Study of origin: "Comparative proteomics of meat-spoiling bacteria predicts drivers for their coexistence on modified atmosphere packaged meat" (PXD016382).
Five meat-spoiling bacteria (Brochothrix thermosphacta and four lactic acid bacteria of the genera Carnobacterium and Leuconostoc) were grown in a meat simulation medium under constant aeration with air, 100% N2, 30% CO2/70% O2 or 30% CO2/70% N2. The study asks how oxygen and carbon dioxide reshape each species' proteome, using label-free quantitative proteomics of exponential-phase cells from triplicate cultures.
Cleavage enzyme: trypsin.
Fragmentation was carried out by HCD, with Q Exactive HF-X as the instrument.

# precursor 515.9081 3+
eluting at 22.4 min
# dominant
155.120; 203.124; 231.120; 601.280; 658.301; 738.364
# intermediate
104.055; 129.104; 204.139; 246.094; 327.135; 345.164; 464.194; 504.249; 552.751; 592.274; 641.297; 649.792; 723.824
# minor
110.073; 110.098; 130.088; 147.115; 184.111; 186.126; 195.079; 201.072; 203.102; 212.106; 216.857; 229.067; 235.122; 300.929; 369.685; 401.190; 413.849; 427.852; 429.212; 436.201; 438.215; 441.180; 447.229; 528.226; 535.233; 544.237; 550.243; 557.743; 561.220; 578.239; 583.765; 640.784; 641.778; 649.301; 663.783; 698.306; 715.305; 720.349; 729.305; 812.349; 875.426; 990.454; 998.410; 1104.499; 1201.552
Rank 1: VMNPNDHPHGGGEGK
Confidence in the match: 0.99
Error: +15.1 ppm
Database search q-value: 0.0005
Observed mass: 1544.702 Da
Termini: one end was not made by the enzyme
Annotation: y1 147.115, y2 204.139, y5 447.229, y6 504.249, y8 738.364, y8^2+ 369.685, y9 875.426, y9^2+ 438.215, y10 990.454, y11 1104.499, y11^2+ 552.751, y12 1201.552, y12^2+ 601.280, y12^3+ 401.190, y13^2+ 658.301, y14^2+ 723.824, b2 231.120, b3 345.164, b10^2+ 550.243, y1-H2O 129.104, y1-NH3 130.088, y2-H2O 186.126, y5-H2O 429.212, y8-H2O 720.349, y11-NH3^2+ 544.237, y12-H2O^2+ 592.274, y13-H2O^2+ 649.301, y13-NH3^2+ 649.792, y14-NH3^2+ 715.305, a2 203.124, int. NP-CO 184.111, int. NP 212.106, int. HP 235.122, int. MN 246.094, int. PND 327.135, int. NPND 441.180, int. PNDH 464.194, int. PHGGGE 535.233, int. PNDHPH 698.306, immonium M 104.055, immonium H 110.073